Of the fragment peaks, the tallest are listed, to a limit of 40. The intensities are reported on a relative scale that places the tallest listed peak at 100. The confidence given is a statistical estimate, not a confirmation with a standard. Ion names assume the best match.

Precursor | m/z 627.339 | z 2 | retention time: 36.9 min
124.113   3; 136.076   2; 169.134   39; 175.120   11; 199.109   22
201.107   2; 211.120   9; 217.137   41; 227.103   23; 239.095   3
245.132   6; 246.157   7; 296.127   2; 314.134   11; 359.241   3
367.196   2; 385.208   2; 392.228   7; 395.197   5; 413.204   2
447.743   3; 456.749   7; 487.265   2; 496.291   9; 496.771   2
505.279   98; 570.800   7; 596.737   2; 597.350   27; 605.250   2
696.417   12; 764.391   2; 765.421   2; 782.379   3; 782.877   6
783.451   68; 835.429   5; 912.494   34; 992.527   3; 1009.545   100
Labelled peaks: y(1) = 175.120; y(2) = 246.157; y(3) = 359.241; y(5) = 597.350; y(6) = 696.417; y(7) = 783.451; y(7)^2+ = 392.228; y(8) = 912.494; y(8)^2+ = 456.749; y(9) = 1009.545; y(9)^2+ = 505.279; y(10)^2+ = 570.800; b(2) = 245.132; y(8)-H2O^2+ = 447.743; y(9)-NH3 = 992.527; y(9)-NH3^2+ = 496.771; a(2) = 217.137; int(PE-CO) = 199.109; int(PE) = 227.103; int(PES-H2O) = 296.127; int(PES) = 314.134; int(PESV) = 413.204
Likeliest peptide: IMPESVTHLAR
Est. probability: 99%
Chemical formula: C54H92N16O16S
Monoisotopic mass: 1252.6598 Da
Cleavages seen: 9 of 10
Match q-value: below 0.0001
Measured neutral mass: 1252.663 Da
Order not fixed by the main ion series: T7-H8

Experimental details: Source species: Brucella abortus. Brucella abortus was exposed for 3 h to seven single stresses (serum, nutrient starvation, acid/heat/salt/osmotic, peroxide/nitric oxide, oxygen deficiency, iron limitation, polymyxin B) and a combined multi-stress, then compared with a control grown in tryptic soy broth. Label-free proteomics quantified the proteome changes, with two biological and two technical replicates per condition. The sample: strain: 104-M; material: cells. The protein sample was treated with trypsin for digestion. Measured on Q Exactive.